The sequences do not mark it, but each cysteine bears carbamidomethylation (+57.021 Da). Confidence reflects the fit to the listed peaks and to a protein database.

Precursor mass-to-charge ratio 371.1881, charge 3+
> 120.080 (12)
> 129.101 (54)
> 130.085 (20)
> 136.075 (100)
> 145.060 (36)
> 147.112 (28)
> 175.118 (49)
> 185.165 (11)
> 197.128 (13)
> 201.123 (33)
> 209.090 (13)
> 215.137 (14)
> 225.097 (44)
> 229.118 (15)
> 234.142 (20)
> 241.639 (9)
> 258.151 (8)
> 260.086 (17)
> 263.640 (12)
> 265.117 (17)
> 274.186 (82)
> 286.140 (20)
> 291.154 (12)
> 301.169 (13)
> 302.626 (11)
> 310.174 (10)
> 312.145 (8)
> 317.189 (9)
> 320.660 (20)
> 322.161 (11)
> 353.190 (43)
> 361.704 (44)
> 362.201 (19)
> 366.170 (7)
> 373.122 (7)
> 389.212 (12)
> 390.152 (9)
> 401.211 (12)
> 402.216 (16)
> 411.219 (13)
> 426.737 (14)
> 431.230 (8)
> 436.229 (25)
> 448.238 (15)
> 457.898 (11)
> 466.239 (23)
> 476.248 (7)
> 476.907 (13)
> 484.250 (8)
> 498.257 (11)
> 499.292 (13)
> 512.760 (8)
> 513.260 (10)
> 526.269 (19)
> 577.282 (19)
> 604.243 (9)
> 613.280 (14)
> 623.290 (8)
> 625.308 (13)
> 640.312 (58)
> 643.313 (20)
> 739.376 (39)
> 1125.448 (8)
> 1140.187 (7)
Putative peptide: SGDIVNHDVR (prob. 99%)
Modifications: none | Molecular formula: C45H74N16O17 | Calculated monoisotopic mass: 1110.5418 Da | Mass error: +0.6 ppm | Matched intensity: 32% | Bond coverage: 9 of 9 | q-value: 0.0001 | Protein: WD repeat-containing protein fzy-1 (fzy-1, Q09373) | Position in protein: 290-299 | Organism: Caenorhabditis elegans | Observed mass: 1110.542 Da | Residues the ladder does not order: none
Assigned peaks:
> 120.080 (12) "?"
> 129.101 (54) "?"
> 130.085 (20) "?"
> 136.075 (100) "?"
> 145.060 (36) "b2"
> 147.112 (28) "?"
> 175.118 (49) "y1"
> 185.165 (11) "?"
> 197.128 (13) "?"
> 201.123 (33) "?"
> 209.090 (13) "?"
> 215.137 (14) "?"
> 225.097 (44) "?"
> 229.118 (15) "?"
> 234.142 (20) "?"
> 241.639 (9) "?"
> 258.151 (8) "?"
> 260.086 (17) "b3"
> 263.640 (12) "y4^2+"
> 265.117 (17) "?"
> 274.186 (82) "y2"
> 286.140 (20) "int. GDI"
> 291.154 (12) "?"
> 301.169 (13) "?"
> 302.626 (11) "?"
> 310.174 (10) "?"
> 312.145 (8) "y5-17^2+"
> 317.189 (9) "?"
> 320.660 (20) "y5^2+"
> 322.161 (11) "?"
> 353.190 (43) "?"
> 361.704 (44) "?"
> 362.201 (19) "?"
> 366.170 (7) "?"
> 373.122 (7) "?"
> 389.212 (12) "y3"
> 390.152 (9) "?"
> 401.211 (12) "?"
> 402.216 (16) "?"
> 411.219 (13) "?"
> 426.737 (14) "y7^2+"
> 431.230 (8) "?"
> 436.229 (25) "?"
> 448.238 (15) "?"
> 457.898 (11) "?"
> 466.239 (23) "?"
> 476.248 (7) "?"
> 476.907 (13) "?"
> 484.250 (8) "y8^2+"
> 498.257 (11) "?"
> 499.292 (13) "?"
> 512.760 (8) "y9^2+"
> 513.260 (10) "?"
> 526.269 (19) "y4"
> 577.282 (19) "?"
> 604.243 (9) "?"
> 613.280 (14) "?"
> 623.290 (8) "y5-17"
> 625.308 (13) "?"
> 640.312 (58) "y5"
> 643.313 (20) "?"
> 739.376 (39) "y6"
> 1125.448 (8) "?"
> 1140.187 (7) "?"

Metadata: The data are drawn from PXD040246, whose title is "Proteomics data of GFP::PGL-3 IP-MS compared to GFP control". Species of origin: Caenorhabditis elegans. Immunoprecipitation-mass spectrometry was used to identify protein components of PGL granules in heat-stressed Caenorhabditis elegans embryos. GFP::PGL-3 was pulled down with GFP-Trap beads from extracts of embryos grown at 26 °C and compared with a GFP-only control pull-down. Sample details: material: embryos; treatment: heat stress (26 °C); extract: GFP-Trap immunoprecipitation. Proteins were subjected to digestion with trypsin. Precursors were fragmented using HCD; instrument: Orbitrap Exploris 480.